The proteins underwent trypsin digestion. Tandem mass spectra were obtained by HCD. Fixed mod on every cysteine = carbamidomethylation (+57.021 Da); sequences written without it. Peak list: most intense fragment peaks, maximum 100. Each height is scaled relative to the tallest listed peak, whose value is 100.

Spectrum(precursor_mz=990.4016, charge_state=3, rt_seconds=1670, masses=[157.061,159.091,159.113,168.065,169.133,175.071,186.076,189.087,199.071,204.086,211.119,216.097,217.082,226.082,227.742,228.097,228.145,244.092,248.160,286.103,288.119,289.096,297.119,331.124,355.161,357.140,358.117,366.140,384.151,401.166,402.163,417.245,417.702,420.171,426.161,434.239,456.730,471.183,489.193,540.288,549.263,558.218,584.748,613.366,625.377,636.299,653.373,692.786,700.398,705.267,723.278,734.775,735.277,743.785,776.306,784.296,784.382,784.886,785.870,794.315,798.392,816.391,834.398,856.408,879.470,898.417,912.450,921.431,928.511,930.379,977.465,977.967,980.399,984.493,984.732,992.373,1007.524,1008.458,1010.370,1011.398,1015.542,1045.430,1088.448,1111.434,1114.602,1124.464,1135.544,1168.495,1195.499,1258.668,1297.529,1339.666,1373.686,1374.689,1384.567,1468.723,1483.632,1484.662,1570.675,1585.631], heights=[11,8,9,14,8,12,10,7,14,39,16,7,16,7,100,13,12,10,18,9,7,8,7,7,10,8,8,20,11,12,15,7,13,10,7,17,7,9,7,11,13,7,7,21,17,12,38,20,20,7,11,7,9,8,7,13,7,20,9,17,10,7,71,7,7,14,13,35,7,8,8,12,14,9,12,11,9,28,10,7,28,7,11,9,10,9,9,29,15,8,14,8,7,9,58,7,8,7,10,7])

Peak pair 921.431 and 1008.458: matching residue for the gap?
Taking the difference yields 87.027, in agreement with serine (S), residue mass 87.032.

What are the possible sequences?
SSSSASSEASETCQSVSECSSPTSDWTK (prob. 99%)

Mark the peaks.
157.061 = b2-18, 159.091 = immonium W, 175.071 = b2, 244.092 = b3-18, 248.160 = y2, 288.119 = internal SEA, 331.124 = b4-18, 401.166 = internal PTSD, 402.163 = b5-18, 417.702 = y7(2+), 420.171 = b5, 434.239 = y3, 489.193 = b6-18, 549.263 = y4, 584.748 = y10(2+), 636.299 = y5, 692.786 = y12(2+), 705.267 = b8-18, 723.278 = b8, 776.306 = b9-18, 794.315 = b9, 816.391 = y7-18, 834.398 = y7, 921.431 = y8, 980.399 = y17(2+), 984.732 = precursor-17(3+), 992.373 = b11-18, 1008.458 = y9, 1088.448 = y19(2+), 1111.434 = b12, 1168.495 = y10, 1297.529 = y11, 1384.567 = y12, 1483.632 = y13, 1570.675 = y14, 1585.631 = b16

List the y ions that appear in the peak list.
y2, y3, y4, y5, y7, y8, y9, y10, y11, y12, y13, y14, y17 and y19.

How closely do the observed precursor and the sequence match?
Theoretical m/z 990.4013; mass error +0.3 ppm.

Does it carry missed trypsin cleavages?
Missed cleavages: none.

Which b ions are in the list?
b2, b5, b8, b9, b12 and b16.